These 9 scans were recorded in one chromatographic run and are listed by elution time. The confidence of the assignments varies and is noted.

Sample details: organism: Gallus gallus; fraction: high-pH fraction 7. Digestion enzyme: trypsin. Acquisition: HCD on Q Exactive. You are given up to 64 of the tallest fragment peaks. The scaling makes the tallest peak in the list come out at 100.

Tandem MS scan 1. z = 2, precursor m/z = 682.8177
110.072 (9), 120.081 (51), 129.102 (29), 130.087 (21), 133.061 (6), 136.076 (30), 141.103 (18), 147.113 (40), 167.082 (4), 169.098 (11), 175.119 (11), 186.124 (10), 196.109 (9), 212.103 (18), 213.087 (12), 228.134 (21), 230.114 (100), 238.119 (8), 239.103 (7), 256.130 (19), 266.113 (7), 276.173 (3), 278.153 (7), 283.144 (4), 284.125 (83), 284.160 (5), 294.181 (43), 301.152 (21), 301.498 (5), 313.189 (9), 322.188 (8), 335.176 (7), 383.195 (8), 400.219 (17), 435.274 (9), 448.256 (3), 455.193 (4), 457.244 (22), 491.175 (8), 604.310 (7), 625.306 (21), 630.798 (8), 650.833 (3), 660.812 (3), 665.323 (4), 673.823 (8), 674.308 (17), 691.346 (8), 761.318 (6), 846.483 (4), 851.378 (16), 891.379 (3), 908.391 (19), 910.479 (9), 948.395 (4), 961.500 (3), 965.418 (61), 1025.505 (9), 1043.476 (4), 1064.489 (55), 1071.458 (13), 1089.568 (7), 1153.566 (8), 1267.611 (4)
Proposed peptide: DK[+57.0215]VNC[+57.0215]SFYFK (leaning, 75%)
Peaks accounted for: imm. F = 120.081 | y(1)-H2O = 129.102 | y(1)-NH3 = 130.087 | imm. Y = 136.076 | y(1) = 147.113 | y(2)-H2O = 276.173 | b(2)-NH3 = 284.125 | y(2) = 294.181 | b(2) = 301.152 | b(3)-NH3 = 383.195 | b(3) = 400.219 | y(3) = 457.244 | y(4) = 604.310 | y(9)++ = 625.306 | parent-NH3++ = 674.308 | y(5) = 691.346 | b(6) = 761.318 | y(6) = 851.378 | b(7) = 908.391 | y(7)-NH3 = 948.395 | y(7) = 965.418 | y(8) = 1064.489 | b(8) = 1071.458

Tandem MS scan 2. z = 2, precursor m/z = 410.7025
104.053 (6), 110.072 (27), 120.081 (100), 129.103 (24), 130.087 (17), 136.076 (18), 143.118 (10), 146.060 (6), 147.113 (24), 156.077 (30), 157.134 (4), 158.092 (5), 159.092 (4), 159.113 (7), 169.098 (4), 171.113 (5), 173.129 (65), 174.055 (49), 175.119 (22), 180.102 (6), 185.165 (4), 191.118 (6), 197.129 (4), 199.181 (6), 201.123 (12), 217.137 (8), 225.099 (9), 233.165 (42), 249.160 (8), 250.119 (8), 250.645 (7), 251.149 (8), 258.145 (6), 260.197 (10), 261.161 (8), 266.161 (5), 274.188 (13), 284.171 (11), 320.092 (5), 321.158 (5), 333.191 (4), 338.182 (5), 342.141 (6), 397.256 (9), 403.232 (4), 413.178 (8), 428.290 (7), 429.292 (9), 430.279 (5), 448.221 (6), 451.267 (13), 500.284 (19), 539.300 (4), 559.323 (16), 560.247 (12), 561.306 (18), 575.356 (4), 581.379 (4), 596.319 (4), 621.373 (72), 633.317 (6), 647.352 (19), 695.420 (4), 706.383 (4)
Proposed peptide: LFFAGEH (tentative, 45%)
Peaks accounted for: imm. H = 110.072 | imm. F = 120.081 | y(1) = 156.077 | a(2) = 233.165 | b(2) = 261.161 | y(3) = 342.141 | y(4) = 413.178 | y(5) = 560.247

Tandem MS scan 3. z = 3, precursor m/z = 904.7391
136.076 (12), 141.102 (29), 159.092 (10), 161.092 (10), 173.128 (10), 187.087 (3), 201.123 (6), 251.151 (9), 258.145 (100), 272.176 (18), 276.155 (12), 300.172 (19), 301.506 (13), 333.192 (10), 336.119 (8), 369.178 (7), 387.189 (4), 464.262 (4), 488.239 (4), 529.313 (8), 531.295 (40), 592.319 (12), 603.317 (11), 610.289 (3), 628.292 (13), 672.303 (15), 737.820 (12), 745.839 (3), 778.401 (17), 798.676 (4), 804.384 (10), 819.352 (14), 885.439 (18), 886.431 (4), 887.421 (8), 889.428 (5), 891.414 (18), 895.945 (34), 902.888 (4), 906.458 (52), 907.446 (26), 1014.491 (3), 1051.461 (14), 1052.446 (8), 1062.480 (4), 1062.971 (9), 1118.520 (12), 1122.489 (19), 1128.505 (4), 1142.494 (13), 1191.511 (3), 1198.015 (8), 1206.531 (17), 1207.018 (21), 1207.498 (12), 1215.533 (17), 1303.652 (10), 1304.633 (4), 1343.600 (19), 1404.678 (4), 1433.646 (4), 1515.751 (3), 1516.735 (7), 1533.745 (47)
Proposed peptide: IWQC[+57.0215]YRPGNEEGVAC[+57.0215]SGTDPTWK picked at isotope +1 (confident, 99%)
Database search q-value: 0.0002
Peaks accounted for: imm. Y = 136.076 | imm. W = 159.092 | a(2) = 272.176 | b(2) = 300.172 | y(2) = 333.192 | y(4) = 531.295 | b(12)++ = 745.839 | y(7) = 804.384 | b(6)-H2O = 889.428 | y(8) = 891.414 | y(17)++ = 902.888 | y(9) = 1051.461 | y(19)++ = 1062.480 | y(10) = 1122.489 | y(20)++ = 1142.494 | y(21)-NH3++ = 1198.015 | y(21)++ = 1206.531 | b(11) = 1433.646

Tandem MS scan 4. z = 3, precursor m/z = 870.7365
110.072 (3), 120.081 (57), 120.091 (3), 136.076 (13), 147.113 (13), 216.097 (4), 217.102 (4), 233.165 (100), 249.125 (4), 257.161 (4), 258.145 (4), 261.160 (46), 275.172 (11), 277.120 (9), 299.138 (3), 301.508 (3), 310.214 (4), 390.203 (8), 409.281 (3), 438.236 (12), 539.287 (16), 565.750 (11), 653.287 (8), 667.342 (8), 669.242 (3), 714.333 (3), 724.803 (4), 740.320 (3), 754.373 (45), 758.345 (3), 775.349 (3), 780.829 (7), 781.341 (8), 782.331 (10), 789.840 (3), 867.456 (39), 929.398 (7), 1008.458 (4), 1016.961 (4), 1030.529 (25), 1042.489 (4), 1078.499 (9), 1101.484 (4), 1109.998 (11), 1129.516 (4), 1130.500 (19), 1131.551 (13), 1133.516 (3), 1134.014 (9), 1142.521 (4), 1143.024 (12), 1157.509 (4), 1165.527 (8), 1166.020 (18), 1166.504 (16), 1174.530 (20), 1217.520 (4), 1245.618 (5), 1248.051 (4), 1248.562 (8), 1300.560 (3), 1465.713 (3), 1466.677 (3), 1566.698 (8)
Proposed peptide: LFEGESEHLSSM[+15.9949]NTYLSQTYQK picked at isotope +2 (confident, 99%)
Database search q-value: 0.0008
Peaks accounted for: imm. H = 110.072 | imm. F = 120.081 | imm. Y = 136.076 | y(1) = 147.113 | internal-NT = 216.097 | a(2) = 233.165 | internal-FE-CO = 249.125 | y(2)-H2O = 257.161 | y(2)-NH3 = 258.145 | b(2) = 261.160 | y(2) = 275.172 | internal-FE = 277.120 | b(3) = 390.203 | y(3) = 438.236 | y(4) = 539.287 | y(5) = 667.342 | y(6) = 754.373 | y(13)-NH3++ = 775.349 | b(14)-H2O++ = 780.829 | b(14)-NH3++ = 781.341 | b(14)++ = 789.840 | y(7) = 867.456 | b(8) = 929.398 | y(17)-NH3++ = 1008.458 | y(17)++ = 1016.961 | y(8) = 1030.529 | b(9) = 1042.489 | y(19)-NH3++ = 1101.484 | y(19)++ = 1109.998 | b(10) = 1129.516 | y(9) = 1131.551 | y(20)-CH4SO++ = 1142.521 | y(20)-CH4SO++ isotope = 1143.024 | y(20)-H2O++ = 1165.527 | y(20)-NH3++ = 1166.020 | y(20)++ = 1174.530 | y(10) = 1245.618 | y(21)++ = 1248.051 | y(21)++ isotope = 1248.562 | y(13) = 1566.698

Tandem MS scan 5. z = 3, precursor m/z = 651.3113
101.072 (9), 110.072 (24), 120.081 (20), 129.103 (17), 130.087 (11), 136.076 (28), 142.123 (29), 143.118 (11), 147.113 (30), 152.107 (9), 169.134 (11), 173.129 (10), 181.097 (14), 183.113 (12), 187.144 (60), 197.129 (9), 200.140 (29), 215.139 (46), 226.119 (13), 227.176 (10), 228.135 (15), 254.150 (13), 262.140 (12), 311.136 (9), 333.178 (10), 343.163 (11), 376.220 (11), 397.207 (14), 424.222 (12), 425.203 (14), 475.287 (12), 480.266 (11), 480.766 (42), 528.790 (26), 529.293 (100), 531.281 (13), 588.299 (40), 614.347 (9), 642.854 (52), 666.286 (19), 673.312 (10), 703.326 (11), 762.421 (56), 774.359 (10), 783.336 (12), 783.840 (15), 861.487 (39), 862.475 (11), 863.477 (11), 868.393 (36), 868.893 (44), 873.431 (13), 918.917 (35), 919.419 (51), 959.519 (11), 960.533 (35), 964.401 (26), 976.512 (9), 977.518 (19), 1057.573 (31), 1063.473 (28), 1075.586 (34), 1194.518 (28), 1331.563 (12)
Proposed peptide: ITGISFHMVTC[+57.0215]DGPTADK picked at isotope +2 (confident, 99%)
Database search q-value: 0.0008
Peaks accounted for: imm. H = 110.072 | imm. F = 120.081 | y(1)-H2O = 129.103 | y(1)-NH3 = 130.087 | y(1) = 147.113 | a(2) = 187.144 | b(2)-H2O = 197.129 | b(2) = 215.139 | b(3)-H2O = 254.150 | y(2) = 262.140 | y(3) = 333.178 | y(7)-H2O++ = 343.163 | y(5) = 531.281 | y(6) = 588.299 | y(12)++ = 666.286 | y(7) = 703.326 | y(14)++ = 783.336 | y(14)++ isotope = 783.840 | y(16)++ = 868.393 | y(16)++ isotope = 868.893 | y(17)++ = 918.917 | y(17)++ isotope = 919.419 | y(9) = 964.401 | y(10) = 1063.473 | y(11) = 1194.518 | y(12) = 1331.563

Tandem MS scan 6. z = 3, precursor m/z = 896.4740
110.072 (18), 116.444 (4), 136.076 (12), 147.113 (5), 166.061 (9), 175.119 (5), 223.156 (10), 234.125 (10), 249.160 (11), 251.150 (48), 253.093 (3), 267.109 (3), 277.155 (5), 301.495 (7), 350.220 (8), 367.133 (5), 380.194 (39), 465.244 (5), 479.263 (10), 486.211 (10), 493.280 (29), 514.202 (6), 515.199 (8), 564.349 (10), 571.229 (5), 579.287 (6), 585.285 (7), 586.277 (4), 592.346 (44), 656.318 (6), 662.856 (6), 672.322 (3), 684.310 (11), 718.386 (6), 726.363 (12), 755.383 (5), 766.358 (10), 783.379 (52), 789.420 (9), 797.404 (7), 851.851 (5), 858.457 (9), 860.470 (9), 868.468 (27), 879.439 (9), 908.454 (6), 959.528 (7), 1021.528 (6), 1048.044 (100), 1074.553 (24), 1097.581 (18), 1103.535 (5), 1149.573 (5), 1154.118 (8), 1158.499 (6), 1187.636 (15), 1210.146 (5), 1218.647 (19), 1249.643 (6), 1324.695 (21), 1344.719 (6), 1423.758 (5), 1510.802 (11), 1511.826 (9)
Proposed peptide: LHELVPSTAEVSVHIDVAAAQTGVSR picked at isotope +1 (confident, 99%)
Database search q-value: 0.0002
Peaks accounted for: imm. H = 110.072 | y(1) = 175.119 | a(2) = 223.156 | b(2) = 251.150 | internal-HE = 267.109 | internal-VHI = 350.220 | b(3) = 380.194 | internal-VHID = 465.244 | internal-HELV = 479.263 | b(4) = 493.280 | a(5) = 564.349 | internal-PSTAEV = 585.285 | b(5) = 592.346 | y(13)++ = 662.856 | y(7) = 718.386 | y(8) = 789.420 | y(9) = 860.470 | y(10) = 959.528 | y(21)++ = 1048.044 | y(11) = 1074.553 | y(22)++ = 1097.581 | y(23)++ = 1154.118 | y(12) = 1187.636 | y(24)-NH3++ = 1210.146 | y(24)++ = 1218.647 | y(13) = 1324.695 | b(13)-H2O = 1344.719 | y(14) = 1423.758 | y(15) = 1510.802

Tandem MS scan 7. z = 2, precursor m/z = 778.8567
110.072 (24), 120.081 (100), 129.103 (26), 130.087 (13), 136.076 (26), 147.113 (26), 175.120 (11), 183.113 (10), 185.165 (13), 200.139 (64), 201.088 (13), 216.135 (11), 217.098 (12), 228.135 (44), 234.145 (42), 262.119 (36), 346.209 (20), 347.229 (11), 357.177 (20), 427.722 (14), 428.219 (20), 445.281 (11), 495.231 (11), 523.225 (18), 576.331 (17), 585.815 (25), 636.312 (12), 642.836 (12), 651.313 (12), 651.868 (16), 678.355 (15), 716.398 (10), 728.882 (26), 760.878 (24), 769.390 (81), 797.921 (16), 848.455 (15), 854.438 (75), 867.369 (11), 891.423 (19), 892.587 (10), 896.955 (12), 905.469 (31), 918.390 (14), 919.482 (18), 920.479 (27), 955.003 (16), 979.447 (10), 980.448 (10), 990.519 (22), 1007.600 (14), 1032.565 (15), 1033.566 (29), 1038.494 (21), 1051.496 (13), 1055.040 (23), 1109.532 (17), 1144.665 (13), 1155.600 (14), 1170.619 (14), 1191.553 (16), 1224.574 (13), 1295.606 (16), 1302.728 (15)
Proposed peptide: FNADAFE[+57.0215]EMVAQK (doubtful, 30%) or FNADAFEE[+57.0215]MVAQK (doubtful, 30%) or FNADAFEEM[+57.0215]VAQK (doubtful, 10%)
Peaks accounted for for the first candidate: imm. F = 120.081 | y(1)-H2O = 129.103 | y(1)-NH3 = 130.087 | y(1) = 147.113 | b(2) = 262.119 | y(3) = 346.209 | y(4) = 445.281 | y(7) = 891.423 | y(8) = 1038.494 | y(9) = 1109.532 | y(11) = 1295.606

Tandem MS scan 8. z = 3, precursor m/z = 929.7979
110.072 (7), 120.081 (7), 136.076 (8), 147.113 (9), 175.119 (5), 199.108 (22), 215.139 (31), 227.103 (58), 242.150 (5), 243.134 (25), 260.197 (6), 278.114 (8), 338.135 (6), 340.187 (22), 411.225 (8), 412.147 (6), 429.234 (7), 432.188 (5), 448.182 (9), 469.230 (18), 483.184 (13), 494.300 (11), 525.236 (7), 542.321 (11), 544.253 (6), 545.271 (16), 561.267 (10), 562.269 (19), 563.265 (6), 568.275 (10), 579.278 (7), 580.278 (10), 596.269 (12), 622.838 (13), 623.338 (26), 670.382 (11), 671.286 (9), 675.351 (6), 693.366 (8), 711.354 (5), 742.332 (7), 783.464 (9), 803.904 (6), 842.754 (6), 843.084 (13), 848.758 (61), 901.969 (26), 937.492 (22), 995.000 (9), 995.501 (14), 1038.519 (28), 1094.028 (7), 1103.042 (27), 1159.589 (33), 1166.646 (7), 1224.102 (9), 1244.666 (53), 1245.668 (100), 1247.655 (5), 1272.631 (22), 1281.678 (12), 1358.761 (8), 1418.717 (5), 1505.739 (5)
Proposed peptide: IEPELESDAPVTSHDSSTNGLISFIK picked at isotope +1 (confident, 99%)
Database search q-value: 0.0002
Peaks accounted for: imm. H = 110.072 | imm. F = 120.081 | y(1) = 147.113 | a(2) = 215.139 | b(2) = 243.134 | y(2) = 260.197 | b(3) = 340.187 | b(4) = 469.230 | y(4) = 494.300 | internal-PELESD = 671.286 | b(6) = 711.354 | y(15)++ = 803.904 | y(24)+++ = 848.758 | y(17)++ = 901.969 | y(18)++ = 937.492 | y(19)++ = 995.000 | y(19)++ isotope = 995.501 | y(20)++ = 1038.519 | y(21)-H2O++ = 1094.028 | y(21)++ = 1103.042 | y(22)++ = 1159.589 | y(11) = 1166.646 | y(23)++ = 1224.102 | y(24)++ = 1272.631 | y(12) = 1281.678 | y(13) = 1418.717

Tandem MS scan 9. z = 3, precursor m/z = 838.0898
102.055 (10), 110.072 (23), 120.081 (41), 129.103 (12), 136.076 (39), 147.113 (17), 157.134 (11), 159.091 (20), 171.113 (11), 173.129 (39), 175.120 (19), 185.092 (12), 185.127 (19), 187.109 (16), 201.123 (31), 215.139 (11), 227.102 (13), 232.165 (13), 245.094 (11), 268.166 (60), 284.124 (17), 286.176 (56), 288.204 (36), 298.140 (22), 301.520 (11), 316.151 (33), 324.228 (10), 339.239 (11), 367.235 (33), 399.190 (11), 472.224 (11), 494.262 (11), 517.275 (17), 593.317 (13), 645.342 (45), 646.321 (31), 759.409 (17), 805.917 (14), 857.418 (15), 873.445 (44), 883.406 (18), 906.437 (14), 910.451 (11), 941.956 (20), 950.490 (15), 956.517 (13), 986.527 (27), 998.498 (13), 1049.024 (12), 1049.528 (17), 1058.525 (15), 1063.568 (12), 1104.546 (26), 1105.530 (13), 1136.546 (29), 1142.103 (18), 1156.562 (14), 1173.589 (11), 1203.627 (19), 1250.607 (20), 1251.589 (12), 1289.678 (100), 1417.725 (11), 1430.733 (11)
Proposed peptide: VTDVTLAVADYINPEHLNDFHK picked at isotope +1 (fairly confident, 90%)
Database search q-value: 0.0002
Peaks accounted for: imm. E = 102.055 | imm. H = 110.072 | imm. F = 120.081 | y(1)-H2O = 129.103 | imm. Y = 136.076 | y(1) = 147.113 | a(2) = 173.129 | b(2) = 201.123 | internal-TLA-H2O = 268.166 | internal-TLA = 286.176 | b(3)-H2O = 298.140 | b(3) = 316.151 | y(15)++ = 906.437 | y(7) = 910.451 | y(16)++ = 941.956 | y(17)++ = 998.498 | y(18)++ = 1049.024 | y(18)++ isotope = 1049.528 | y(9) = 1136.546